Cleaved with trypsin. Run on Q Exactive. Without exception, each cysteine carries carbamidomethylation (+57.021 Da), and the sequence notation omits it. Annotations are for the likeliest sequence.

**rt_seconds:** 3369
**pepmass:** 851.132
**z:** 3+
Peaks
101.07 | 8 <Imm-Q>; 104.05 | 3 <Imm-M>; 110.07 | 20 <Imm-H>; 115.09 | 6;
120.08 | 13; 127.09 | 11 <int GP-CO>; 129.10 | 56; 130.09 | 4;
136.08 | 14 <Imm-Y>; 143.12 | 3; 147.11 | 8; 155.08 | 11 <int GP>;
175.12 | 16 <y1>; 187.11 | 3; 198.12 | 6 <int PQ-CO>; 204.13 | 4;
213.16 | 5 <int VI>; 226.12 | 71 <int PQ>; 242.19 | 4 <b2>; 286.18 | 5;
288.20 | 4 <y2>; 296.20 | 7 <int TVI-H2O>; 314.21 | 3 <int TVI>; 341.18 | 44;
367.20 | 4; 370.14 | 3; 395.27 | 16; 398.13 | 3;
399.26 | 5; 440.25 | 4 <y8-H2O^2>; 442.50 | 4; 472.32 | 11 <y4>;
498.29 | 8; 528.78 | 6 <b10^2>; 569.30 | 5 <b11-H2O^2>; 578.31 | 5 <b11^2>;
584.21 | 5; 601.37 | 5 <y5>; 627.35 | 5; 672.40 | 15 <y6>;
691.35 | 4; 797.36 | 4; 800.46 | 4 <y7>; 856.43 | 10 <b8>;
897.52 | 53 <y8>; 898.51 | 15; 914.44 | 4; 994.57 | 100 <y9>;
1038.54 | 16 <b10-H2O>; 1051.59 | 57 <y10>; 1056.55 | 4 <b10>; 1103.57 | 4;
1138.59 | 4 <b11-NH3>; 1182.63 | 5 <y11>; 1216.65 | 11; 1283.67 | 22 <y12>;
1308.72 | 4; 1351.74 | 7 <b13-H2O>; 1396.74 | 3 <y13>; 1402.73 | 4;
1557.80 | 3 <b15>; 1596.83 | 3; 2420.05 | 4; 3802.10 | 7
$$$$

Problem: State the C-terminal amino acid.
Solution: Arginine, symbol R.

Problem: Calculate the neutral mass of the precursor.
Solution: The expression (m/z − 1.00728) × 3 evaluates to 2550.374 Da.

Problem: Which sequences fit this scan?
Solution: LKDAYGAHVTVITMGPPQAEAILR
Conf.: secure

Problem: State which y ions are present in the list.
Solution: y1, y2, y4, y5, y6, y7, y8, y9, y10, y11, y12 and y13.